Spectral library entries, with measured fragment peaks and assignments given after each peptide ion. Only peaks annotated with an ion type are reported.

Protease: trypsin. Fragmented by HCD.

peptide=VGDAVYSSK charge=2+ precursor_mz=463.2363
(129.102) 45 <a2>, (130.086) 9 <y1-NH3>, (136.076) 40 <imm(Y)>,
(147.113) 17 <y1>, (157.097) 31 <b2>, (216.136) 3 <y2-H2O>,
(234.145) 12 <y2>, (244.092) 4 <internal GDA>, (272.123) 17 <b3>,
(286.141) 7 <internal DAV>, (315.167) 4 <a4>, (321.177) 25 <y3>,
(343.162) 13 <b4>, (466.232) 3 <y4-H2O>, (484.242) 33 <y4>,
(583.307) 17 <y5>, (654.346) 17 <y6>, (769.373) 37 <y7>,
(826.395) 100 <y8>
Reliability: 99%

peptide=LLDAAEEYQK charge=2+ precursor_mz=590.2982
(129.102) 11 <y1-H2O>, (130.086) 5 <y1-NH3>, (136.076) 6 <imm(Y)>,
(147.112) 9 <y1>, (159.076) 2 <internal DA-CO>, (173.092) 1 <internal AE-CO>,
(187.071) 5 <internal DA>, (199.180) 94 <a2>, (201.087) 4 <internal AE>,
(201.123) 5 <internal LD-CO>, (227.175) 28 <b2>, (229.117) 7 <internal LD>,
(257.160) 6 <y2-H2O>, (258.108) 6 <internal DAA>, (258.144) 8 <y2-NH3>,
(259.092) 2 <internal EE>, (275.170) 8 <y2>, (292.129) 4 <internal YQ>,
(300.153) 4 <internal LDA>, (330.128) 2 <internal AEE>, (342.203) 16 <b3>,
(371.190) 2 <internal LDAA>, (387.149) 4 <internal DAAE>, (401.167) 1 <internal AAEE>,
(413.240) 1 <b4>, (438.233) 16 <y3>, (549.263) 2 <y4-H2O>,
(567.279) 11 <y4>, (678.306) 2 <y5-H2O>, (696.318) 15 <y5>,
(767.356) 22 <y6>, (838.391) 30 <y7>, (935.408) 2 <y8-H2O>,
(936.395) 7 <y8-NH3>, (953.420) 100 <y8>, (1066.500) 18 <y9>
Reliability: 99%

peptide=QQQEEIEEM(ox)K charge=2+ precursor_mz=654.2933
(129.103) 65 <y1-H2O>, (130.087) 14 <y1-NH3>, (147.113) 25 <y1>,
(230.151) 23 <y2-CH4SO>, (239.114) 24 <b2-H2O>, (240.098) 72 <b2-NH3>,
(241.082) 13 <internal EE-H2O>, (257.125) 25 <b2>, (258.108) 21 <internal QE>,
(259.093) 10 <internal EE>, (276.138) 6 <y2-H2O>, (294.149) 49 <y2>,
(359.194) 9 <y3-CH4SO>, (367.173) 8 <b3-H2O>, (368.156) 43 <b3-NH3>,
(369.141) 13 <internal QEE-H2O>, (387.150) 11 <internal QEE>, (405.180) 22 <y3-H2O>,
(423.191) 22 <y3>, (488.236) 20 <y4-CH4SO>, (496.217) 7 <b4-H2O>,
(497.199) 27 <b4-NH3>, (517.231) 20 <y8-H2O++>, (534.223) 18 <y4-H2O>,
(552.234) 52 <y4>, (581.259) 3 <y9-H2O++>, (601.323) 17 <y5-CH4SO>,
(625.259) 16 <b5-H2O>, (626.238) 12 <b5-NH3>, (645.290) 100 <p-H2O++>,
(647.310) 3 <y5-H2O>, (665.319) 39 <y5>, (730.362) 18 <y6-CH4SO>,
(738.343) 12 <b6-H2O>, (739.330) 3 <b6-NH3>, (776.355) 12 <y6-H2O>,
(794.360) 36 <y6>, (859.409) 27 <y7-CH4SO>, (867.383) 19 <b7-H2O>,
(905.393) 8 <y7-H2O>, (923.404) 37 <y7>, (987.467) 21 <y8-CH4SO>,
(996.429) 22 <b8-H2O>, (1034.440) 22 <y8-NH3>, (1051.463) 23 <y8>
Reliability: 99%

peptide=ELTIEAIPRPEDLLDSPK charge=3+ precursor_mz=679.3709
(129.102) 17 <y1-H2O>, (130.086) 6 <y1-NH3>, (147.112) 15 <y1>,
(201.086) 2 <internal EA>, (201.123) 4 <internal DL-CO>, (215.138) 57 <a2>,
(225.123) 8 <b2-H2O>, (226.154) 4 <y2-H2O>, (229.117) 10 <internal DL>,
(243.133) 22 <b2>, (244.165) 26 <y2>, (314.170) 5 <y3-NH3>,
(326.170) 22 <b3-H2O>, (331.196) 21 <y3>, (344.181) 10 <b3>,
(415.216) 3 <internal TIEA>, (439.254) 9 <b4-H2O>, (446.225) 3 <y4>,
(568.298) 6 <b5-H2O>, (625.325) 2 <y11-NH3++>, (633.836) 37 <y11++>,
(639.332) 2 <b6-H2O>, (690.381) 16 <y12++>, (716.892) 2 <y13-H2O++>,
(725.897) 63 <y13++>, (781.414) 17 <y14-H2O++>, (790.418) 100 <y14++>,
(846.960) 33 <y15++>, (888.973) 7 <y16-NH3++>, (897.483) 52 <y16++>,
(1232.642) 3 <b11-NH3>
Reliability: 99%

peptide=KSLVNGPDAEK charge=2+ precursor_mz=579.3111
(129.102) 100 <y1-H2O>, (130.086) 19 <y1-NH3>, (147.113) 37 <y1>,
(159.077) 6 <internal DA-CO>, (173.129) 4 <internal SL-CO>, (187.072) 7 <internal DA>,
(198.124) 6 <b2-H2O>, (199.109) 5 <b2-NH3>, (201.123) 6 <internal SL>,
(216.134) 7 <b2>, (258.145) 9 <y2-H2O>, (276.154) 6 <y2>,
(311.210) 2 <b3-H2O>, (329.220) 5 <b3>, (347.193) 22 <y3>,
(400.295) 5 <a4>, (410.279) 4 <b4-H2O>, (428.285) 7 <b4>,
(515.269) 2 <y10++>, (525.305) 6 <b5-NH3>, (559.273) 8 <y5>,
(570.312) 14 <p-H2O++>, (570.809) 19 <p-H2O++ isotope>, (616.293) 25 <y6>,
(713.310) 8 <y7-NH3>, (730.336) 45 <y7>, (811.431) 18 <b8>,
(829.404) 31 <y8>, (865.446) 2 <b9-NH3>, (882.466) 8 <b9>,
(942.488) 30 <y9>, (993.508) 4 <b10-H2O>, (994.495) 6 <b10-NH3>,
(1011.513) 17 <b10>, (1012.503) 10 <y10-NH3>, (1029.522) 67 <y10>
Reliability: 99%

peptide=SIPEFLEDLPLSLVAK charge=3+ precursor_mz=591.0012
(120.081) 5 <imm(F)>, (129.102) 7 <y1-H2O>, (147.114) 4 <y1>,
(173.128) 100 <a2>, (183.149) 16 <internal IP-CO>, (199.108) 14 <internal PE-CO>,
(201.123) 19 <b2>, (211.144) 6 <internal IP>, (218.150) 7 <y2>,
(227.102) 39 <internal PE>, (229.120) 4 <internal DL>, (298.177) 7 <b3>,
(317.218) 6 <y3>, (364.239) 68 <y7++>, (374.173) 29 <internal PEF>,
(411.261) 5 <internal LPLS>, (430.299) 5 <y4>, (487.258) 8 <internal IPEF>,
(510.327) 7 <internal PLSLV>, (517.334) 29 <y5>, (574.284) 4 <b5>,
(616.298) 16 <internal PEFLE>, (630.422) 20 <y6>, (727.471) 83 <y7>,
(731.325) 70 <internal PEFLED>, (840.542) 5 <y8>, (955.570) 5 <y9>,
(1084.622) 6 <y10>
Reliability: 99%